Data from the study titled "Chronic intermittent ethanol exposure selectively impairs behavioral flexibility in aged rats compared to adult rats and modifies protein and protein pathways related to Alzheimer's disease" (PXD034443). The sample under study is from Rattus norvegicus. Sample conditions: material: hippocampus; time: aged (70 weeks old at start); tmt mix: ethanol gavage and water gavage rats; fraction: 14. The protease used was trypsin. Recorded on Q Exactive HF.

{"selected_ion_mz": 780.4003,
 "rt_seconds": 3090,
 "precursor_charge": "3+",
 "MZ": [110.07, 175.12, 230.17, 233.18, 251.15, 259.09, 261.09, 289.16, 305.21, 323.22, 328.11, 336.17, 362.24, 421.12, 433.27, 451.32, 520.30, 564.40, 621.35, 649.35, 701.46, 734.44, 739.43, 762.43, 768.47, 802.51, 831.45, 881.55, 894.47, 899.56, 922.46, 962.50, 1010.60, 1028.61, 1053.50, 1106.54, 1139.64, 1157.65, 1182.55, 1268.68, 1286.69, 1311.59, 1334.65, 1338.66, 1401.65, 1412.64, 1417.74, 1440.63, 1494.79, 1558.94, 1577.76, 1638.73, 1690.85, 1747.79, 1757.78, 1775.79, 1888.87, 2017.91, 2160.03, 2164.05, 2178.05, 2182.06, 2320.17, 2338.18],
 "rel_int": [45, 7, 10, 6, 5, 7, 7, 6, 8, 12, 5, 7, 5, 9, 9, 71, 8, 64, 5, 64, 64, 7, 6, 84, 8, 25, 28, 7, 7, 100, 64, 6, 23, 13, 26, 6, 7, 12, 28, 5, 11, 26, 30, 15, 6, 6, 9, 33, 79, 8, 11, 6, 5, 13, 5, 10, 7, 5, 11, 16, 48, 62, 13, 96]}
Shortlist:
- (tmtpro)-GASEIC(cam)MEEEPTHLK(tmtpro)	near certain, 99%
PTMs: a TMTpro tag on the N-terminus, carbamidomethylation on C6 and a TMTpro tag on K15; Elemental formula: C87[13C]14H165N21[15N]4O33S2; Backbone bonds with an ion: 14 of 14; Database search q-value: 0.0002; From protein: P-type phospholipid transporter (Abca1, A0A8I5ZLK5); Location: 882-896; Organism: Rattus norvegicus; Measured neutral mass: 2338.179 Da; Order taken from the database: none
Fragment ions: 110.07 is immonium H, 251.15 is internal-HL, 259.09 is internal-EE, 261.09 is internal-ME, 305.21 is cleaved tag, 336.17 is internal-PTH, 362.24 is b1+, 421.12 is internal-C(cam)ME, 433.27 is b2+, 451.32 is y1+, 520.30 is b3+, 564.40 is y2+, 621.35 is a4+, 649.35 is b4+, 701.46 is y3+, 734.44 is a5+, 762.43 is b5+, 802.51 is y4+, 881.55 is y5-H2O+, 894.47 is a6+, 899.56 is y5+, 922.46 is b6+, 1010.60 is y6-H2O+, 1028.61 is y6+, 1053.50 is b7+, 1139.64 is y7-H2O+, 1157.65 is y7+, 1182.55 is b8+, 1268.68 is y8-H2O+, 1286.69 is y8+, 1311.59 is b9+, 1412.64 is a10+, 1417.74 is y9+, 1440.63 is b10+, 1577.76 is y10+, 1638.73 is b12+, 1690.85 is y11+, 1747.79 is a13+, 1757.78 is b13-H2O+, 1775.79 is b13+, 1888.87 is b14+